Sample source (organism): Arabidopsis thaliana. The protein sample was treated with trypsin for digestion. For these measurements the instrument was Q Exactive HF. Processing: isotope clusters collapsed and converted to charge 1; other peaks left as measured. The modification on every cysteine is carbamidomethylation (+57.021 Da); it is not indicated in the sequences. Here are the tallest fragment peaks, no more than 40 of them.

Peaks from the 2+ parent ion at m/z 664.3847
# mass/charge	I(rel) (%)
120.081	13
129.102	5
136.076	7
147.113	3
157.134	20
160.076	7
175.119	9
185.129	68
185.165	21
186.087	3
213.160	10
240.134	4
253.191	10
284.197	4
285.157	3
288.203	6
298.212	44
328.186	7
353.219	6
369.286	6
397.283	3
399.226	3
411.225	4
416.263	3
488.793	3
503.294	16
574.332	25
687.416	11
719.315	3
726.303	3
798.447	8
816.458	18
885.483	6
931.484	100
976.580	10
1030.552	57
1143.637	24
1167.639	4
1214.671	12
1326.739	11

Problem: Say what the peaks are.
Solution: 157.13 a2 | 175.12 y1 | 185.13 b2 | 185.17 int LV-CO | 213.16 int LV | 284.20 int ALV | 288.20 y2 | 298.21 b3 | 328.19 int LVD | 369.29 a4 | 397.28 b4 | 399.23 int ALVD | 416.26 y3 | 503.29 y4 | 574.33 y5 | 687.42 y6 | 798.45 y7-H2O | 816.46 y7 | 931.48 y8 | 1030.55 y9 | 1143.64 y10 | 1214.67 y11

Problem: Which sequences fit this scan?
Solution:
1. IALVDT(fo)LASQIR - good

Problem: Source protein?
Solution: Dynamin-2A (DRP2A, Q9SE83), residues 284 to 295 (shared; other genes: 7).